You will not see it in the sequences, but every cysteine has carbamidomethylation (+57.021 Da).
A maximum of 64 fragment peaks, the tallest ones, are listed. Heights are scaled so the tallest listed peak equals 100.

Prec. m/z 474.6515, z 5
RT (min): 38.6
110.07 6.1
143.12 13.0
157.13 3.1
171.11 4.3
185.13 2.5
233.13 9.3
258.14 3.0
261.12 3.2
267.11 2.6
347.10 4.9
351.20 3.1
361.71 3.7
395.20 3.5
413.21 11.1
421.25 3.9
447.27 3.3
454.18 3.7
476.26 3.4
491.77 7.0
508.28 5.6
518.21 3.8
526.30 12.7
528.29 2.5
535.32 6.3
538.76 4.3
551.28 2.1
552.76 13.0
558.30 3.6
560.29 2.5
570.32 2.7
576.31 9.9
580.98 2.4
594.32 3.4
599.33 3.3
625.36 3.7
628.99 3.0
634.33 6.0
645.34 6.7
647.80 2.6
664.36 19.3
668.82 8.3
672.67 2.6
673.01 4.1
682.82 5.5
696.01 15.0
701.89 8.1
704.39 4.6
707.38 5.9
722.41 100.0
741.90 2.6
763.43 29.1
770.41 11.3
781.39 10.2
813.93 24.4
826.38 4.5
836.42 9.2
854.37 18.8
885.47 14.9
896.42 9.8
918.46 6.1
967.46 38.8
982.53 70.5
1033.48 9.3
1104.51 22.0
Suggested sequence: LGIADCLSHGLLHPYPVLHEK
Est. probability: 0.99
Alternative assignments: none
Modifications: only the fixed ones | Elemental formula: C108H169N29O29S | Theoretical neutral mass: 2368.2362 Da | Precursor mass error: -6.3 ppm | Share of listed intensity explained: 64% | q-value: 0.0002 | From protein: Peptidase M24 domain-containing protein (PPAR00522_LOCUS16240, A0A7S0V915) | Order not shown by the fragments: L1-G2, A4-L7, G10-L12, H19-K21
Fragment assignments: Imm-H = 110.07, a2 = 143.12, int IA-CO = 157.13, b2 = 171.11, int IA = 185.13, int PY-CO = 233.13, y2-H2O = 258.14, int PY = 261.12, int HE = 267.11, int ADC = 347.10, y6++ = 361.71, y3-H2O = 395.20, y3 = 413.21, int HGLL = 421.25, int PVLH = 447.27, y8++ = 491.77, y4-H2O = 508.28, y4 = 526.30, y9++ = 560.29, int PYPVL = 570.32, int PVLHE = 576.31, y5 = 625.36, y18+++ = 696.01, y12++ = 701.89, y6-H2O = 704.39, int PYPVLH = 707.38, y6 = 722.41, y13++ = 770.41, y14++ = 813.93, y7 = 885.47, b9 = 967.46, y8 = 982.53

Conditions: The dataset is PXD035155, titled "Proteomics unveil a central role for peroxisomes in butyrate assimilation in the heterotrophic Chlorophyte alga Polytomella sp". In terms of species, the sample is from Polytomella sp. SAG 198.80. Experimental condition: strain: SAG 198.80; material: cells; medium: HAP medium with acetate (1 gC/L); time: exponential growth phase. Proteins were proteolysed with trypsin. The mass spectrometer was Q Exactive HF.